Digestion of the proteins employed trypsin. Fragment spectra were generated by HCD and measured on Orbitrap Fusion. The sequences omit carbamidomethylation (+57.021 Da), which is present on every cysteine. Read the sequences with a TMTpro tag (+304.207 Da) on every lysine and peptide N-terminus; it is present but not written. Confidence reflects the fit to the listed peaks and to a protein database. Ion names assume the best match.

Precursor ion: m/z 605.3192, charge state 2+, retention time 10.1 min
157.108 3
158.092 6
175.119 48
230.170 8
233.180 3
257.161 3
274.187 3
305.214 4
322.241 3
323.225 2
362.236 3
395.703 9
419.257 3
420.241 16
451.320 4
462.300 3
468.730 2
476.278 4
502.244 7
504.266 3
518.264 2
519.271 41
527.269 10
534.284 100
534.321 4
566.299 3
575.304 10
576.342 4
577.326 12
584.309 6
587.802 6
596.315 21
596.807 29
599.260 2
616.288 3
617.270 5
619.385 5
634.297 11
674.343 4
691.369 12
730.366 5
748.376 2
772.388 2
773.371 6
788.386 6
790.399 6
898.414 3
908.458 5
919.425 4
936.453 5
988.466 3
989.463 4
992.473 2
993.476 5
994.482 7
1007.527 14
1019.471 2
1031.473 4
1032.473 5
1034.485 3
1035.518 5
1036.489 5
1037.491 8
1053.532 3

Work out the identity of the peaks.
157.11 y(1)-H2O+; 158.09 y(1)-NH3+; 175.12 y(1)+; 257.16 y(2)-NH3+; 274.19 y(2)+; 305.21 intact tag; 395.70 y(6)++; 420.24 b(1)+; 468.73 b(5)++; 502.24 y(4)-NH3+; 518.26 b(6)++; 519.27 y(4)+; 576.34 b(2)+; 596.32 precursor-H2O++; 596.81 precursor-NH3++; 616.29 y(5)-H2O+; 617.27 y(5)-NH3+; 634.30 y(5)+; 674.34 b(3)-NH3+; 691.37 b(3)+; 772.39 y(6)-H2O+; 773.37 y(6)-NH3+; 788.39 b(4)-NH3+; 790.40 y(6)+; 908.46 a(5)+; 919.43 b(5)-NH3+; 936.45 b(5)+; 1007.53 a(6)+; 1035.52 b(6)+

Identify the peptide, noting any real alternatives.
DRDNMVR
Match probability: 98%
Competing matches: none found

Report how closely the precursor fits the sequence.
The theoretical value, m/z 605.3201, yields a relative error of -1.5 ppm.